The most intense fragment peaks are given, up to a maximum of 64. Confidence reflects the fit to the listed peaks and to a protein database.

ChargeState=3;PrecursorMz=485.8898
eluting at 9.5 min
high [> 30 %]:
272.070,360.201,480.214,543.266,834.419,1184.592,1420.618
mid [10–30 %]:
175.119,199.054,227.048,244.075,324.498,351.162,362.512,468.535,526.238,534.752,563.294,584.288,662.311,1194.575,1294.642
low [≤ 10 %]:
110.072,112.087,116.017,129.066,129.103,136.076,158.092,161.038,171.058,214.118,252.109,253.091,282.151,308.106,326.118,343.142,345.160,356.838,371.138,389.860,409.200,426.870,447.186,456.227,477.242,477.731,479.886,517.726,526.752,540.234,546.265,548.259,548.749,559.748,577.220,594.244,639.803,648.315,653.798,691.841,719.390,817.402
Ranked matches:
  C[+57.0215]Q[-17.0265]VNHDRPQYR: fair, 80%
  C[+57.0215]QVN[-17.0265]HDRPQYR: speculative, 5%
Protein: Replication protein A subunit (SMACR_03113, A0A8S9A2D6); Taxon: Sordaria macrospora
Peak labels under the best match: [(543.266, "y8++"), (1184.592, "y9"), (272.070, "b2"), (834.419, "y6"), (480.214, "precursor-NH3+++"), (360.201, "y5++"), (563.294, "y4"), (534.752, "y8-NH3++"), (244.075, "a2"), (175.119, "y1"), (362.512, "y8+++"), (584.288, "y9-NH3++"), (110.072, "imm. H"), (477.731, "y7-NH3++"), (343.142, "a3"), (817.402, "y6-NH3"), (371.138, "b3"), (479.886, "precursor-H2O+++"), (252.109, "int NH"), (719.390, "y5"), (447.186, "b7++"), (648.315, "y10++"), (112.087, "imm. R-NH3"), (136.076, "imm. Y"), (546.265, "y4-NH3"), (158.092, "y1-NH3"), (639.803, "y10-NH3++"), (282.151, "y4++"), (214.118, "int VN"), (559.748, "b9++"), (253.091, "int HD"), (409.200, "y6-NH3++"), (477.242, "y7-H2O++")]

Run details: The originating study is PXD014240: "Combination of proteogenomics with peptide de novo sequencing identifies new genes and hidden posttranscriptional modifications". Biological source: Sordaria macrospora. Sample details: strain: R19027 (wild type); genotype: wild type; genome: PRJNA391581; material: mycelium; time: 7 days; medium: BMM liquid medium; method: trypsin digestion, pH 8. Proteins were digested with trypsin.